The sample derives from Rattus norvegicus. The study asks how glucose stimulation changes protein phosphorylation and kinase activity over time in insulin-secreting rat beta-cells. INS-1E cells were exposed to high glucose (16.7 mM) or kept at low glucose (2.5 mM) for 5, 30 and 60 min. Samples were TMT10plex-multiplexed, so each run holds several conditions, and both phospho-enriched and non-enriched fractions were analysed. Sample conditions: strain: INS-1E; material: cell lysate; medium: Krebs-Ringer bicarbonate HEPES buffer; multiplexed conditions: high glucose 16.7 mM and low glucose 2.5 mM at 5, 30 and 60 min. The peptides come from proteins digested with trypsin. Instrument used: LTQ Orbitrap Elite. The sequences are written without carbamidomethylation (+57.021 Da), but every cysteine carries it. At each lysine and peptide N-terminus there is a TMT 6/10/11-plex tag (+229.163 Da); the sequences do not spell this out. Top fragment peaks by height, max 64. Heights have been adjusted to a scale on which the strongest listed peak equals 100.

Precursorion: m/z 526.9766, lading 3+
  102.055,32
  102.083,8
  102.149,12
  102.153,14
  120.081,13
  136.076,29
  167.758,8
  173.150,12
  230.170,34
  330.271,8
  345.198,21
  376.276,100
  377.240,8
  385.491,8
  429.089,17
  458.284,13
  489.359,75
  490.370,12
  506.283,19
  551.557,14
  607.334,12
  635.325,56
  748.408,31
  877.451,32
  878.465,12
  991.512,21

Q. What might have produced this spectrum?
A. FEELENVLK 99%

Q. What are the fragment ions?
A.
376.276,y1
489.359,y2
635.325,b3
230.170,cleaved tag
102.055,imm(E)
877.451,b5
748.408,b4
506.283,b2
120.081,imm(F)
607.334,a3
377.240,b1

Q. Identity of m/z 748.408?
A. The ion at m/z 748.408 is b4, corresponding to the first 4 residues (FEEL), charge 1+.

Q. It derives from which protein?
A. Kinectin 1 (Ktn1, A0A8I6A4W2), residues 903 to 911.

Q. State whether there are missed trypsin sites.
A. Count: 0.